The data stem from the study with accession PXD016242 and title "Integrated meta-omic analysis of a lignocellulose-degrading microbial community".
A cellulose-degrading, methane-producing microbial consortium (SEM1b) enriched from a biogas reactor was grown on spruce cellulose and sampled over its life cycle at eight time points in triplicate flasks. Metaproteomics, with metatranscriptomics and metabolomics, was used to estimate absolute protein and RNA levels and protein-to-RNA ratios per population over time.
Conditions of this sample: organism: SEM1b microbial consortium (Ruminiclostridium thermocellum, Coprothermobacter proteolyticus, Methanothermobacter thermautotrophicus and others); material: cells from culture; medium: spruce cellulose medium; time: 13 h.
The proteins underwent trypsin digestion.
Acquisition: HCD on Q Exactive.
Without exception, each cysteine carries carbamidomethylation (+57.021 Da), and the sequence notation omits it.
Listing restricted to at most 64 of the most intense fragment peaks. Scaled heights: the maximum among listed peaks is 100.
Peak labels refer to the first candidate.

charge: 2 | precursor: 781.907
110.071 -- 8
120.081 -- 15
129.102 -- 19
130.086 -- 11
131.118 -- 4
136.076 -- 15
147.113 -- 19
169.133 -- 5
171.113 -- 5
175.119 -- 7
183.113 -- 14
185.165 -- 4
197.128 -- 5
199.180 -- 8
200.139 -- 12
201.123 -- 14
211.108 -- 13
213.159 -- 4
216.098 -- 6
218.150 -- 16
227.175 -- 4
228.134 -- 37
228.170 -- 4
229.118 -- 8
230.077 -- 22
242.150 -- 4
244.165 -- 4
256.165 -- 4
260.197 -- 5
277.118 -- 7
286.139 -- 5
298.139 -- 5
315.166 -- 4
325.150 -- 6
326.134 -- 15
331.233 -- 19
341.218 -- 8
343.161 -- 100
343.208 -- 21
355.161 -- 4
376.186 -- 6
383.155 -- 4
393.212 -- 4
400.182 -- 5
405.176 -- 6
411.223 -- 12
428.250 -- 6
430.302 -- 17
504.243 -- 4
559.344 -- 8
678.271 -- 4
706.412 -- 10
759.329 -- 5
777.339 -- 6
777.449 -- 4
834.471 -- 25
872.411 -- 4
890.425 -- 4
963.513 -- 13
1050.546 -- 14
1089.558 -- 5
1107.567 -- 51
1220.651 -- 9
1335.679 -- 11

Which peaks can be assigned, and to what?
y1+ 147.113, y2+ 218.150, y3+ 331.233, y4+ 430.302, y5+ 559.344, y6+ 706.412, y7+ 777.449, y8+ 834.471, y9+ 963.513, y10+ 1050.546, y11+ 1107.567, y12+ 1220.651, y13+ 1335.679, b2+ 228.134, b3+ 343.161, y1-H2O+ 129.102, y1-NH3+ 130.086, y2-NH3+ 201.123, y11-H2O+ 1089.558, b2-NH3+ 211.108, b3-H2O+ 325.150, b3-NH3+ 326.134, a2+ 200.139, a3+ 315.166, LG internal 171.113, VL-CO internal 185.165, VL internal 213.159, N[+0.9840]L internal 229.118, NN[+0.9840] internal 230.077, FE internal 277.118, N[+0.9840]LG internal 286.139, FEV internal 376.186, NN[+0.9840]LG internal 400.182, EGAF internal 405.176, imm(F) 120.081

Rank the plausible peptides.
LNN[+0.9840]LGSEGAFEVLAK
Reliability: 0.98

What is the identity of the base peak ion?
The signal at m/z 343.161 corresponds to b3+, namely the first 3 residues (LNN), charge 1+.